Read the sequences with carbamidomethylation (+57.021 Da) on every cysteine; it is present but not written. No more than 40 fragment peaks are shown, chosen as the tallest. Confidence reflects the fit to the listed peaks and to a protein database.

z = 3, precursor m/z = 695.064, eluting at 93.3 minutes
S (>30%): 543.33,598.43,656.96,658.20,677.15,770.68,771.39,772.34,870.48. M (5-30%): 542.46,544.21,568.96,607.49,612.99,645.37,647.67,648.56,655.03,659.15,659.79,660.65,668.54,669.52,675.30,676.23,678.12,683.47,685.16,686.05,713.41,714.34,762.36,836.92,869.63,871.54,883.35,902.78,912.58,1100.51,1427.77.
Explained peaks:
y5	543.33
y8	870.48
y13^2+	713.41
b10	1100.51
b11^2+	607.49
b13	1427.77
b13^2+	714.34
b14^2+	770.68
b11-18^2+	598.43
y12^2+ or b12^2+	656.96
y7 or b7	771.39
y5 M+1	544.21
y8 M+1	871.54
Match: IFSPNVIDITLVDLPGITR
Probability: 0.90
Other contenders: none in contention
Elemental formula: C96H159N23O28
Bond coverage: 5 of 18
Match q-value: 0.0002
Observed mass: 2082.170 Da

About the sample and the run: Cleaved with trypsin. The fragments were produced by CID. Fragment m/z values are accurate only to about 0.5.